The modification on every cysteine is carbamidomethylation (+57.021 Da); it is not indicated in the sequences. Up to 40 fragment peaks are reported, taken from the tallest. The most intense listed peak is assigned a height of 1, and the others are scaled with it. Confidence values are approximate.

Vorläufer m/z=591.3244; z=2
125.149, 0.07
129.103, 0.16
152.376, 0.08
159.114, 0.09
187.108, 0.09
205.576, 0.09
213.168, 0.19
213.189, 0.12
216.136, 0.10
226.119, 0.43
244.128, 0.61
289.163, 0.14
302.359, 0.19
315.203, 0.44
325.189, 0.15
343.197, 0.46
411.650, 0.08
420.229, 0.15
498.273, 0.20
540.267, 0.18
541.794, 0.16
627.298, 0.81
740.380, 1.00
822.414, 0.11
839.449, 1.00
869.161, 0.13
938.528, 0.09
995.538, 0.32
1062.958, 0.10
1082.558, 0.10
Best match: VSGVVLSNHGGR
Estimated confidence: almost certain, 99%
Mods: none; Molecular formula: C49H84N18O16; Backbone bonds with an ion: 8 of 11; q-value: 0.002; Species: Saccharomyces cerevisiae; Specificity: one end was not made by the enzyme; Residues the ladder does not order: N8-H9, G10-R12
Explained peaks:
ion	m/z
y8	839.45
y7	740.38
y6	627.30
b3	244.13
b4	343.20
a4	315.20
b3-18	226.12
y10	995.54
y10^2+	498.27
y5	540.27
y11^2+	541.79
y8^2+	420.23
b4-18	325.19
y3	289.16
y8-17	822.41
a3	216.14
y11	1082.56
y9	938.53
a2	159.11
b2	187.11

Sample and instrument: The sample under study is from Saccharomyces cerevisiae. Mitochondria (1 mg) isolated by differential centrifugation, solubilised in 1% digitonin, separated by blue native gradient PAGE, cryo-sliced (300 µm); slices digested and analysed by LC-MS/MS on an Orbitrap Exploris 480. Recorded for this sample: material: isolated mitochondria; extract: digitonin-solubilised protein complexes, blue native gel slice; fraction: gel slice 113. Enzyme: trypsin. Which instrument? Orbitrap Exploris 480.